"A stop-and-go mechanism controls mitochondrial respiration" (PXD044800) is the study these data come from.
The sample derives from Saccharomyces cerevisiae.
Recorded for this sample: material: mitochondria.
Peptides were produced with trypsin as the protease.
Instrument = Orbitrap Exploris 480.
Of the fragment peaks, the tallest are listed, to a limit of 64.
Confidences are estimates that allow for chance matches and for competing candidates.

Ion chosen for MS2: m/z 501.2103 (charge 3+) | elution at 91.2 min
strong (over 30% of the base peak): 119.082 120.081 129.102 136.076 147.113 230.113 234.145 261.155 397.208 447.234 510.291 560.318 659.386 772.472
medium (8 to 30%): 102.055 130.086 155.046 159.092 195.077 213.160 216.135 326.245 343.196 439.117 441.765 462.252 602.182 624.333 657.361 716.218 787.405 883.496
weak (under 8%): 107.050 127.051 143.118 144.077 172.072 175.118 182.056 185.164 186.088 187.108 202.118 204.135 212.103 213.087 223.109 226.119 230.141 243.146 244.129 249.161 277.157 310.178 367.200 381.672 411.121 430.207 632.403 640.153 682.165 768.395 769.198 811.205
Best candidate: NGNEYNEFLYSK plus an aluminium ion in place of three protons (+23.958 Da), site not determined
How sure: 90%
Other possibilities: n/a
From protein: Cytochrome b-c1 complex subunit 8, mitochondrial (QCR8, P08525)
Position in protein: 72-83
Neutral mass: 1500.609 Da
Assignments: {"E immonium": 102.055, "F immonium": 120.081, "y_1-H2O": 129.102, "y_1-NH3": 130.086, "Y immonium": 136.076, "a_2": 144.077, "y_1": 147.113, "b_2-NH3": 155.046, "b_2": 172.072, "y_2-H2O": 216.135, "y_2": 234.145, "y_3": 397.208, "a_4": 411.121, "b_4": 439.117, "y_4": 510.291, "b_5": 602.182, "y_5": 657.361, "b_6": 716.218, "y_6-H2O": 768.395}